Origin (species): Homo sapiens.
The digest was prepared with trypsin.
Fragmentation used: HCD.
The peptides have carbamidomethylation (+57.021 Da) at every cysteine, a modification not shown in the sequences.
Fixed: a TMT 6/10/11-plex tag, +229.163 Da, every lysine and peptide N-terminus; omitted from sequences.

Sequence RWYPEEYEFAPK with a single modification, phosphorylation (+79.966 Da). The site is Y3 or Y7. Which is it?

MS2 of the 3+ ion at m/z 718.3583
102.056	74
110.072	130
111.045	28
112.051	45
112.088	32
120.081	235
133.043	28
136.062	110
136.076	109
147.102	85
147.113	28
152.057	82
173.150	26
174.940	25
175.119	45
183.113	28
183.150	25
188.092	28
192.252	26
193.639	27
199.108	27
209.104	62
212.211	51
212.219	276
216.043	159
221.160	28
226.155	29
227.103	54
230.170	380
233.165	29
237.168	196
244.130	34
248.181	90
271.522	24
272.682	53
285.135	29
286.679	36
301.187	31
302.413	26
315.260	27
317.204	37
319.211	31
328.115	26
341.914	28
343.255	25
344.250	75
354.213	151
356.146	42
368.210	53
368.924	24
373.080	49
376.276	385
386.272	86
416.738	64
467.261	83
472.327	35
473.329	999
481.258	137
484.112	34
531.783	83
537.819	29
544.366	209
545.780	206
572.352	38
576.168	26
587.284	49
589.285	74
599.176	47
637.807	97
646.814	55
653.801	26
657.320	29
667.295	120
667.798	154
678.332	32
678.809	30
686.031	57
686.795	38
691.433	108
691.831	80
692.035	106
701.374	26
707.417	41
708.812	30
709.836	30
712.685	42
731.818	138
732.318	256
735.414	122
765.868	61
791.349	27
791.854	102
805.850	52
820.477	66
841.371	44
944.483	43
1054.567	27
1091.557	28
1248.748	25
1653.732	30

Judged by b(5)++ at 481.258, b(6)++ at 545.780 and b(3) at 735.414, the fit is to Y7 and not to Y3. With the modification at Y7, the peptide reads RWYPEEY[Phospho]EFAPK.

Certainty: 0.99
Fragment assignments: Imm-E at 102.056, Imm-R-NH3 at 112.088, Imm-F at 120.081, Imm-Y at 136.076, b(1)++ at 193.639, int PE-CO at 199.108, Imm-Y(ph) at 216.043, int PE at 227.103, whole tag at 230.170, y(2)++ at 237.168, b(2)++ at 286.679, int PEE at 356.146, b(3)++ at 368.210, int EY[Phospho] at 373.080, y(1) at 376.276, b(1) at 386.272, b(4)++ at 416.738, y(2) at 473.329, b(5)++ at 481.258, y(3) at 544.366, b(6)++ at 545.780, b(2) at 572.352, int PEEY[Phospho] at 599.176, b(7)++ at 667.295, b(7)++ 13C at 667.798, y(4) at 691.433, a(3) at 707.417, precursor-NH3+++ at 712.685, b(8)++ at 731.818, b(3) at 735.414, y(5) at 820.477, b(5)-NH3 at 944.483